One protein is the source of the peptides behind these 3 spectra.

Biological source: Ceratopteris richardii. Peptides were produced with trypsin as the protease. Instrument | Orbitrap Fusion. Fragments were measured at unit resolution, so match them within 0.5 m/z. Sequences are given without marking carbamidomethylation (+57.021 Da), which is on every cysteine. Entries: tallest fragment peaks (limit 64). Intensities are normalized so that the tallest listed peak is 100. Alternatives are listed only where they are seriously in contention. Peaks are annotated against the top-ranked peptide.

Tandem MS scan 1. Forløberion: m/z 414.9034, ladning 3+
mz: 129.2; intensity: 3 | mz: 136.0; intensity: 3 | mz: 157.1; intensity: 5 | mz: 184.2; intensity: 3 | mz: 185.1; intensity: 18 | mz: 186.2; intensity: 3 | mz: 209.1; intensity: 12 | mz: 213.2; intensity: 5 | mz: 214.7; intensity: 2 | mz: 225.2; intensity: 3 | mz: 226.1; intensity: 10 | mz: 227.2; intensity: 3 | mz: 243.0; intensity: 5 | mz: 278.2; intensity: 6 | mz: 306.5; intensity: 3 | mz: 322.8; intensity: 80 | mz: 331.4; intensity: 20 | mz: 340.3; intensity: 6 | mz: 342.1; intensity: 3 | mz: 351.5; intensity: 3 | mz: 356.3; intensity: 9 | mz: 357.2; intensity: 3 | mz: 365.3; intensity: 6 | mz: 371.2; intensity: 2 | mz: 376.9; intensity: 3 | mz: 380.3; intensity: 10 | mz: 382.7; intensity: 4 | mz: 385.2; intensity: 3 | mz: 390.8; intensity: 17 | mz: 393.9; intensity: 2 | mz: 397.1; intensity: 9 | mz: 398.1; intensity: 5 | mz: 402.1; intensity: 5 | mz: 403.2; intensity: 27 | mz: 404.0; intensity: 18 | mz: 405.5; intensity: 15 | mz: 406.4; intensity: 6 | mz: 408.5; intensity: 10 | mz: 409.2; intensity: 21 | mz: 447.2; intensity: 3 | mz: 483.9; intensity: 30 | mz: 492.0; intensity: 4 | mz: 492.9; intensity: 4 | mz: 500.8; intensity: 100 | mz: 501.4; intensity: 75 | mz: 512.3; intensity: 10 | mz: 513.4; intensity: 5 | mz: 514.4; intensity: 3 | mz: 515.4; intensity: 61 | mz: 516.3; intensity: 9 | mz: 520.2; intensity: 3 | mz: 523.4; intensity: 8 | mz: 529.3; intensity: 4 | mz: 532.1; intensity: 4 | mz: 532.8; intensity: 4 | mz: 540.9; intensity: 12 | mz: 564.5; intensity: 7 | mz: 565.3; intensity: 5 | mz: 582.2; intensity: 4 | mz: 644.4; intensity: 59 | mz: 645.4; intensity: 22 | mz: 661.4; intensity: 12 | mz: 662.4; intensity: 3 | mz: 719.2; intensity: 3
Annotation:
b2-NH3+: 226.1
b2+: 243.0
y5++ or b6-H2O++: 331.4
precursor-H2O+++: 409.2
y8++: 500.8
b5+: 582.2
y5+: 661.4
y5+ iso1: 662.4
Candidates: {"NKPNKPEIFR": 0.95}

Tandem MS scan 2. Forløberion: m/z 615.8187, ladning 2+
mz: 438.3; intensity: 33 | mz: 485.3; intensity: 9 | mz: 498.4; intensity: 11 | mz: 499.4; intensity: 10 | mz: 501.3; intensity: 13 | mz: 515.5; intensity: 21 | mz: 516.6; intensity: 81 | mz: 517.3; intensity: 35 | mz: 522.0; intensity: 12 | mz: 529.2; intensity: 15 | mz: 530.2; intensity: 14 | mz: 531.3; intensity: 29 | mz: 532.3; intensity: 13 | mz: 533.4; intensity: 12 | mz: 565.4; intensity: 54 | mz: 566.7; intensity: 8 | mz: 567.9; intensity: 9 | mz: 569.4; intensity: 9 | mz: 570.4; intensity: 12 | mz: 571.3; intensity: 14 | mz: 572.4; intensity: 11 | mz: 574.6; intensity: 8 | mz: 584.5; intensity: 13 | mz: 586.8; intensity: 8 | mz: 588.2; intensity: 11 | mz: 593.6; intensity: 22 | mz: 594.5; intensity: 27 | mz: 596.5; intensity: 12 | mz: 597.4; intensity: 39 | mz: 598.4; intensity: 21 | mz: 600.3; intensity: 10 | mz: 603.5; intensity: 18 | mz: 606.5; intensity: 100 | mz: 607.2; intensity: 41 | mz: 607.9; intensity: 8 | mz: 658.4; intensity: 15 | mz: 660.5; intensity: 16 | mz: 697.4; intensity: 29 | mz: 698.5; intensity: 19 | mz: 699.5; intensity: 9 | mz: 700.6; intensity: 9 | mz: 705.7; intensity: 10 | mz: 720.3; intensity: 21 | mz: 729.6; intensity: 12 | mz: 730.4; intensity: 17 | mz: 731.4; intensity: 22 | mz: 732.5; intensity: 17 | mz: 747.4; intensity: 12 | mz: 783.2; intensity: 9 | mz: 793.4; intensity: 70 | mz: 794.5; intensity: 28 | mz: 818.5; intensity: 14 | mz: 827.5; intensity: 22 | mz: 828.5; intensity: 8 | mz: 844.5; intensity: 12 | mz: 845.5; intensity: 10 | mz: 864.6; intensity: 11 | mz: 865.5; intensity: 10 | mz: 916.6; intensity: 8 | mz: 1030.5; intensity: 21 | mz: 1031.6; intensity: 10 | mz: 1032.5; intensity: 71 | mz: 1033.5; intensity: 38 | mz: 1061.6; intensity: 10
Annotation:
b5+: 438.3
y9++: 516.6
y10++: 565.4
y4+: 597.4
precursor-H2O++: 606.5
b8-H2O+: 747.4
y6+: 793.4
y6+ iso1: 794.5
y7+: 864.6
y9+: 1032.5
y9+ iso1: 1033.5
Candidates: {"TPPAAPVMQYR": 0.99}

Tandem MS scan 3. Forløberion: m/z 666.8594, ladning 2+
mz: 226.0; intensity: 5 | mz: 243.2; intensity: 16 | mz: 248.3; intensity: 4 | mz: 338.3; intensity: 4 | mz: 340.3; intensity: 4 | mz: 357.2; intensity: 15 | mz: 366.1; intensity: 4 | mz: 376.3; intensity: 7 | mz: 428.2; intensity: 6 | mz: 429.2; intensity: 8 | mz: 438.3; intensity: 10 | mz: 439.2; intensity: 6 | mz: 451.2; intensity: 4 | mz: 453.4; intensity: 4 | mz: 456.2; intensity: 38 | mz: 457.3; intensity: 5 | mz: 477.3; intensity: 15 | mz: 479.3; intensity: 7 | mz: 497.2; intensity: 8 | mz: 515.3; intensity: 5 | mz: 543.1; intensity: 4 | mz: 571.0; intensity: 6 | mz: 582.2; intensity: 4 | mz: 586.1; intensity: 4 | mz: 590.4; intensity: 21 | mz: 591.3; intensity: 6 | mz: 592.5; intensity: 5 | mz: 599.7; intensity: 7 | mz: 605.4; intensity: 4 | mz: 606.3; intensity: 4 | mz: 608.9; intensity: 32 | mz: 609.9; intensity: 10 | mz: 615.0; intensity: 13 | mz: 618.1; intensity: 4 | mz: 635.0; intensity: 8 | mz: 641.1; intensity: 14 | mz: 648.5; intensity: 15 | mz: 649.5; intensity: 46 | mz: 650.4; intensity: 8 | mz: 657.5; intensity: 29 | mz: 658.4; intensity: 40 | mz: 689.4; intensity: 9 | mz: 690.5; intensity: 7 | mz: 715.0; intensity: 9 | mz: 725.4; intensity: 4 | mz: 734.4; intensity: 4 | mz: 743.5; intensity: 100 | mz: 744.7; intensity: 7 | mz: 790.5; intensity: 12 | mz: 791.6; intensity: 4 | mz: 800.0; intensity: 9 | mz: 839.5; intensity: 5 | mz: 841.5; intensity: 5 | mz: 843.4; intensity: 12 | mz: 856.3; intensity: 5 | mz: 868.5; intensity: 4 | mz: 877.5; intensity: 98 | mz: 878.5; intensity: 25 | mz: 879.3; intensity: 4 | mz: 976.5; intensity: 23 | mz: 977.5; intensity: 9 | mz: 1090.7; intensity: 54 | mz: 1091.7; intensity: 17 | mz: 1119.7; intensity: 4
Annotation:
b2+: 243.2
y2+: 248.3
b3-NH3+: 340.3
b3+: 357.2
y4+: 376.3
a4+: 428.2
b4-H2O+: 438.3
b4+: 456.2
b4+ iso1: 457.3
y5+: 477.3
a5+: 515.3
b5+: 543.1
y6+: 590.4
y6+ iso1: 591.3
y7+: 689.4
b7-H2O+: 725.4
b7+: 743.5
b7+ iso1: 744.7
y8+: 790.5
y8+ iso1: 791.6
b8-NH3+: 839.5
y9+: 877.5
y9+ iso1: 878.5
y10+: 976.5
y10+ iso1: 977.5
y11+: 1090.7
y11+ iso1: 1091.7
Candidates: {"NQNVSTVITGATK": 0.99}

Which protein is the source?
NADP-dependent oxidoreductase domain-containing protein (KP509_39G025400, A0A8T2PZL6).

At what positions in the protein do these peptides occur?
TPPAAPVMQYR (2-12), NQNVSTVITGATK (285-297), NKPNKPEIFR (328-337).

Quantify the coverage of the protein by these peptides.
Of the 337 residues in the protein, the peptides cover 34, or 10%.